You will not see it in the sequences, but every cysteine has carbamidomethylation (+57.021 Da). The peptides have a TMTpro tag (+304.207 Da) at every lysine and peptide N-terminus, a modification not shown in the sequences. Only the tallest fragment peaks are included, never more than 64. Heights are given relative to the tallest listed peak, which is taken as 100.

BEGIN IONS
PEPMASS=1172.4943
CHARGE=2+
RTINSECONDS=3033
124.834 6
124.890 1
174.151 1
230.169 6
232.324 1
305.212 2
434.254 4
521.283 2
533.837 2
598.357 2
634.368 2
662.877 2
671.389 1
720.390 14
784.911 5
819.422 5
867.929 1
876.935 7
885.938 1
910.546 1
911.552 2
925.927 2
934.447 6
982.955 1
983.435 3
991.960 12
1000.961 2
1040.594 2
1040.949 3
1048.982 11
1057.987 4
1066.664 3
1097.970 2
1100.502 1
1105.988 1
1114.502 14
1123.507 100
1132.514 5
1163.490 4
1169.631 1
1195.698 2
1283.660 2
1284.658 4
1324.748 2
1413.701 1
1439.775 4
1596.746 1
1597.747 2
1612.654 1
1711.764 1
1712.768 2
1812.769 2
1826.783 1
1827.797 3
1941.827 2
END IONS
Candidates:
1. ESLKEEDES(+79.97)DDDNM - 0.99
Calculated mass: 2342.9958 Da | Precursor mass error: -9.3 ppm | Explained intensity: 71% | Backbone bonds with an ion: 12 of 13 | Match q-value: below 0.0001 | Precursor neutral mass: 2342.974 Da
Peak annotations: 434.25 is b(1) | 521.28 is b(2) | 634.37 is b(3) | 1066.66 is b(4) | 1195.70 is b(5) | 1324.75 is b(6) | 1439.78 is b(7) | 720.39 is b(7)^2+ | 784.91 is b(8)^2+ | 925.93 is b(10)^2+ | 983.44 is b(11)^2+ | 1040.95 is b(12)^2+ | 1097.97 is b(13)^2+ | 1612.65 is y(11)-98 | 1812.77 is y(13)-98 | 819.42 is b(9)-98^2+ | 876.94 is b(10)-98^2+ | 934.45 is b(11)-98^2+ | 991.96 is b(12)-98^2+ | 1048.98 is b(13)-98^2+ | 1123.51 is parent-98^2+ | 1163.49 is parent-18^2+ | 305.21 is whole tag

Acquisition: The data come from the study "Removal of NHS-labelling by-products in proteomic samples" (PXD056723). Organisms in this study: Homo sapiens and Bos taurus. Experimental condition: strain: Expi293; material: cell line tryptic peptides; treatment: pooled quench conditions; extract: phosphopeptide enriched (Zr IMAC); pooled channels: Tris, hydroxylamine, methylamine quench. Cleaved with trypsin. Precursors were fragmented using HCD; instrument: Orbitrap Ascend.